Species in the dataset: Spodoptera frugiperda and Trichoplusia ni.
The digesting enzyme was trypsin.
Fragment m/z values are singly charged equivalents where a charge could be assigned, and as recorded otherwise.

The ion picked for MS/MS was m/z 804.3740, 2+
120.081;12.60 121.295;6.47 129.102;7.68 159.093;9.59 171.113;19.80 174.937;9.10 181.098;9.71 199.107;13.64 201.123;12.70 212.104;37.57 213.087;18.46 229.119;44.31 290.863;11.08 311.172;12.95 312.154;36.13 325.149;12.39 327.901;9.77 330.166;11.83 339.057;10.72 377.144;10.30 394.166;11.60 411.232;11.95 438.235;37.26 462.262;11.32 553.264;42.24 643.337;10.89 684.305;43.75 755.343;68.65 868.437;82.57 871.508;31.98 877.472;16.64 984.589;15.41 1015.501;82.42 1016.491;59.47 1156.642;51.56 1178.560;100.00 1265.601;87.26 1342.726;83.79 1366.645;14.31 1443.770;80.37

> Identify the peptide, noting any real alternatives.
SGPTSYFLAMN(deam)GSFK [secure, 99%]

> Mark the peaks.
1178.560 [y10]; 1265.601 [y11]; 868.437 [y8]; 1015.501 [y9]; 755.343 [y7]; 684.305 [y6]; 553.264 [y5]; 438.235 [y4]; 171.113 [internal-PT-CO]; 1366.645 [y12]; 199.107 [internal-PT]; 120.081 [immonium F]; 325.149 [b4-H2O]; 181.098 [internal-PT-H2O]; 129.102 [y1-H2O]

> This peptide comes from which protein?
Acetyl-CoA carboxylase isoform X1 (LOC118280471, A0A9R0E1S2, Spodoptera frugiperda), residues 717 to 731 (not unique: other genes encoding it, 2).

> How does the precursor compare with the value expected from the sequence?
The theoretical m/z is 804.3741, which gives an error of -0.2 ppm.